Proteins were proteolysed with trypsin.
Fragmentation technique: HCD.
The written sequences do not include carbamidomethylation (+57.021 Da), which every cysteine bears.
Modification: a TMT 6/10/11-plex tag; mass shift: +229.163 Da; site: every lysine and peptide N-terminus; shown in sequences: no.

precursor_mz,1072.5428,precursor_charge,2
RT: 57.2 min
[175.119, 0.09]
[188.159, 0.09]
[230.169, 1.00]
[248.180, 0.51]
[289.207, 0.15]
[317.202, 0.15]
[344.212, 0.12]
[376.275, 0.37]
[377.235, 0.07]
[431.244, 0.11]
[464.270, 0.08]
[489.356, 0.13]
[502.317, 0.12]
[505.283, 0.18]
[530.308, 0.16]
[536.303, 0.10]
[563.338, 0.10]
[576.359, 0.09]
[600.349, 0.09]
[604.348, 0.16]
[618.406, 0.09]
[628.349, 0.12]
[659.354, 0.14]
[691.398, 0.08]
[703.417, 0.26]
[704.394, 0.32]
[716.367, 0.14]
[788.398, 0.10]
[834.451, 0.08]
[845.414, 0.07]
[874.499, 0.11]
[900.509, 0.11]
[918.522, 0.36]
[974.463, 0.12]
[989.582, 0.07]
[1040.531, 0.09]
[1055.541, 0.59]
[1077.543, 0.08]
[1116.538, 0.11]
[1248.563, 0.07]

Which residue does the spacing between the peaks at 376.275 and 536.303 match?
Delta = 160.028; match: cysteine (C) with carbamidomethylation (residue mass 160.031).

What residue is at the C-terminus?
It is lysine (K).

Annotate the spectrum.
* 376.275 = y1
* 536.303 = y2
* 704.394 = y4
* 317.202 = b1
* 505.283 = b3
* 604.348 = b4
* 703.417 = b5
* 834.451 = b6
* 1077.543 = b8
* 289.207 = a1
* 230.169 = cleaved tag

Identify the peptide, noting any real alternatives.
SSTVVMQDESFPACK (99%)

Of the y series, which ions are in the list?
y1, y2 and y4.

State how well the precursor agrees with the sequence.
Calculated m/z 1072.5420 implies an error of +0.7 ppm.

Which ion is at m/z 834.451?
m/z 834.451 corresponds to b6, i.e. the first 6 residues (SSTVVM), charge 1+.